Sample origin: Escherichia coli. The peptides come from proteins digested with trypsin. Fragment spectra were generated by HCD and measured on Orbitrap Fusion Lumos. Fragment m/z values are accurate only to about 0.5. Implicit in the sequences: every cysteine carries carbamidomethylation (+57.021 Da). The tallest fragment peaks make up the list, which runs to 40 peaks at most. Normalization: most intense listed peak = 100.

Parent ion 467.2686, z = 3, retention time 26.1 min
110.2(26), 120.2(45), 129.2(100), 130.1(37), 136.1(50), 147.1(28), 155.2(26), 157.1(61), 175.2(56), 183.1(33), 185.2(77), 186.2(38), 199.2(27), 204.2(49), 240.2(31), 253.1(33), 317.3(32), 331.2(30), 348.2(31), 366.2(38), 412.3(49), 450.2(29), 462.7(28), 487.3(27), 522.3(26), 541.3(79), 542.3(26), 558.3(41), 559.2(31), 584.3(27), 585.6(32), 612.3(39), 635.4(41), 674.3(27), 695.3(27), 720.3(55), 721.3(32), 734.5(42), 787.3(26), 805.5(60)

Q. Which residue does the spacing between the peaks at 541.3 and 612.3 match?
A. Measured gap 71.0 versus residue mass 71.0: a match to alanine (A).

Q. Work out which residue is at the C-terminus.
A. Lysine [K].

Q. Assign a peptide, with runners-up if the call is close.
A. RAIAEATEAGLLGK (prob. 0.99)

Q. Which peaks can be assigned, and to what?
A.
129.2,a1 or y1-H2O
541.3,b5
412.3,b4 or y4-H2O
204.2,y2
558.3,y6
612.3,b6
317.3,y3
147.1,y1
487.3,y5
584.3,a6
695.3,b7-H2O